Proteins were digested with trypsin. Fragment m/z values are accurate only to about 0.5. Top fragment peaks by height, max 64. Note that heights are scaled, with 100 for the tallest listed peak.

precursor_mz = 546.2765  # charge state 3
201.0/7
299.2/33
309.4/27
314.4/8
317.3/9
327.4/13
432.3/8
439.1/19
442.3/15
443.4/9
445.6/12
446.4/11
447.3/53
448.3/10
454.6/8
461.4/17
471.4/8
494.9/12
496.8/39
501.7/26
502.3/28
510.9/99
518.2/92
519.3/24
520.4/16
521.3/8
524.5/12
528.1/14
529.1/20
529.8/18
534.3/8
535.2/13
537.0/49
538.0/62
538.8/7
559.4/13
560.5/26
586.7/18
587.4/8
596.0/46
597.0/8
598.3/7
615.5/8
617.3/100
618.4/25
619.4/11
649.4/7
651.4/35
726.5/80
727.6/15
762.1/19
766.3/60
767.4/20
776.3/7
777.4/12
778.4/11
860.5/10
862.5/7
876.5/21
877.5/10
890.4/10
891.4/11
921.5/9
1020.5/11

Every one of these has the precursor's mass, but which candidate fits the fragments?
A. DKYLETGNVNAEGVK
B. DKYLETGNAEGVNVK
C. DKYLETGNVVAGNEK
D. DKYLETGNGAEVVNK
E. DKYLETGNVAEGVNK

Option C. b and y ions matched: 12 for A, 8 for B, 15 for C, 7 for D and 11 for E.

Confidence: 99%
Explained peaks:
| m/z | ion |
|---|---|
| 447.3 | y4 |
| 518.2 | y5 |
| 617.3 | y6 |
| 309.4 | y6^2 |
| 494.9 | y10^2 |
| 559.4 | y11^2 |
| 649.4 | b5 |
| 921.5 | b8 |
| 461.4 | b8^2 |
| 1020.5 | b9 |
| 510.9 | b9^2 |
| 560.5 | b10^2 |
| 596.0 | b11^2 |
| 615.5 | b12-H2O^2 |
| 448.3 | y4+i |
| 519.3 | y5+i |
| 618.4 | y6+i |